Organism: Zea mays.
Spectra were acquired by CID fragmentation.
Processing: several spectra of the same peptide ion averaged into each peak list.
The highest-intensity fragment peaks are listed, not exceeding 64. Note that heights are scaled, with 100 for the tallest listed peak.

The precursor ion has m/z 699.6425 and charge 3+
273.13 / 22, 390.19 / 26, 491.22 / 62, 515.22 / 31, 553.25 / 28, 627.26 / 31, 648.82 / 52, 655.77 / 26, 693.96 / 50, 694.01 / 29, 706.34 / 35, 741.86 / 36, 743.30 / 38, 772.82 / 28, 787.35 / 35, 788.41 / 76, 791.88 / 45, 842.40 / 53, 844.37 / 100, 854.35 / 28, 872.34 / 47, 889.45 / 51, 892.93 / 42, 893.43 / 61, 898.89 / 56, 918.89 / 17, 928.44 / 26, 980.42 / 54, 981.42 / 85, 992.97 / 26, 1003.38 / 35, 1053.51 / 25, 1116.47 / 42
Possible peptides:
  HYDVNNEMLHGSFYQDK [almost certain]
Formula: C92H129N25O30S
Calculated mass: 2095.9058 Da
Matched intensity: 59%
Bonds covered: 11 of 16
Residues the ladder does not order: D3-V4, S12-F13, Q15-K17
Labelled peaks:
y_3	390.19
y_4	553.25
y_6	787.35
y_7	844.37
y_8	981.42
y_8²⁺	491.22
y_15²⁺	898.89
y_16²⁺	980.42
b_4	515.22
b_6	743.30
b_7	872.34
b_8	1003.38
b_9	1116.47
b_10²⁺	627.26
b_11²⁺	655.77
b_13²⁺	772.82
b_14²⁺	854.35
a_2	273.13
precursor-NH3³⁺	693.96